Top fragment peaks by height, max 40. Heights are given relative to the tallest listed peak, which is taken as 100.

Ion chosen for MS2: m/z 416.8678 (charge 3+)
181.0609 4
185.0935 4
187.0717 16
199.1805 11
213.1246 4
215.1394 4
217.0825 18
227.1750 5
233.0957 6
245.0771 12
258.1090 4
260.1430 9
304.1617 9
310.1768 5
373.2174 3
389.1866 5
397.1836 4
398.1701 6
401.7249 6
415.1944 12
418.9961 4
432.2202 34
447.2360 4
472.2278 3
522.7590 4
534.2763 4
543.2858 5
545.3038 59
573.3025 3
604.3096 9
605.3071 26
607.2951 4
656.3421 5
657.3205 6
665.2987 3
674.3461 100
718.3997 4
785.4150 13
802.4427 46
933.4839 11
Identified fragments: y2 +ER = 304.1617, y3 +Q = 432.2202, y4 +I = 545.3038, y5 +E = 674.3461, y6 +K = 802.4427, y6^2+ = 401.7249, y7 +M = 933.4839, b2 +AD = 187.0717, y3-17 = 415.1944, y5-18 = 656.3421, y5-17 = 657.3205, y6-17 = 785.4150, y8-18^2+ = 522.7590, internal DE-28 = 217.0825, internal DE = 245.0771, internal QE = 258.1090, internal MK = 260.1430, internal EMK = 389.1866
Candidate sequences:
1) ADEMKEIQER	almost certain
Mass error: -0.0 ppm | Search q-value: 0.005 | Protein's organism: Homo sapiens | Precursor neutral mass: 1247.582 Da | Specificity: one end was not made by the enzyme

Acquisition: Sample organism: Homo sapiens. Proteins were digested with trypsin. Which instrument? Q Exactive. Peaks come from MaxQuant's processed lists, in which most multiply charged fragments are given as 1+.